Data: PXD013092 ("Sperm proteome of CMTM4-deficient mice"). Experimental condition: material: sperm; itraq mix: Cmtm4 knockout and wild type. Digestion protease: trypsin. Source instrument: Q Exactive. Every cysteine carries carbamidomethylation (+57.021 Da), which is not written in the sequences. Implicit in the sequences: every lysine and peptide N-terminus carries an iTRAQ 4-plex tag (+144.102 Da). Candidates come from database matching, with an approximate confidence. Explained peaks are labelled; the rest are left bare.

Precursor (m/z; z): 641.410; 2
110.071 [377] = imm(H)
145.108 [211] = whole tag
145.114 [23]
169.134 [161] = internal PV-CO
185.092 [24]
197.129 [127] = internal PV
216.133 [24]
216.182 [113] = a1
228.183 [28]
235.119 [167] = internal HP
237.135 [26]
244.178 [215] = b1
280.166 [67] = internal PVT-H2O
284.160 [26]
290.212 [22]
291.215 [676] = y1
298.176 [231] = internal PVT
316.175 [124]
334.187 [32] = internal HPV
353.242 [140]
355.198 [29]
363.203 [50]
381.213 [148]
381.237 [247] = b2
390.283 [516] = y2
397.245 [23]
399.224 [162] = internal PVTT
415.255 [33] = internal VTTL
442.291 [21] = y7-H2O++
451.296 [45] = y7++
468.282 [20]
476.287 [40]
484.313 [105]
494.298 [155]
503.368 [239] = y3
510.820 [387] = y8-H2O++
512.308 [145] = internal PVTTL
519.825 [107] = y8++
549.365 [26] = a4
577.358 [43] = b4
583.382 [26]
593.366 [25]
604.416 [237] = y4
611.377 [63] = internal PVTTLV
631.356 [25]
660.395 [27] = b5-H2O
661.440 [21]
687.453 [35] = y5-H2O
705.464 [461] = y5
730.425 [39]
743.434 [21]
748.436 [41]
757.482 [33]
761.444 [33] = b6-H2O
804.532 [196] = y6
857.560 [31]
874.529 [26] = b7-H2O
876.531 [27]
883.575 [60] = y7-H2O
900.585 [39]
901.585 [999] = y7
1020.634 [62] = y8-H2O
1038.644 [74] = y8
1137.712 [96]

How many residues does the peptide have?
9 residues long.

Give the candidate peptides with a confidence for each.
VHPVTTLVK (0.99)

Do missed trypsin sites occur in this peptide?
There are none.

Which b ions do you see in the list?
b1, b2 and b4.

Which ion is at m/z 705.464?
m/z 705.464 = y5; the last 5 residues (TTLVK), charge 1+.

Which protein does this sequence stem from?
L-lactate dehydrogenase C chain (Ldhc, P00342), residues 270 to 278.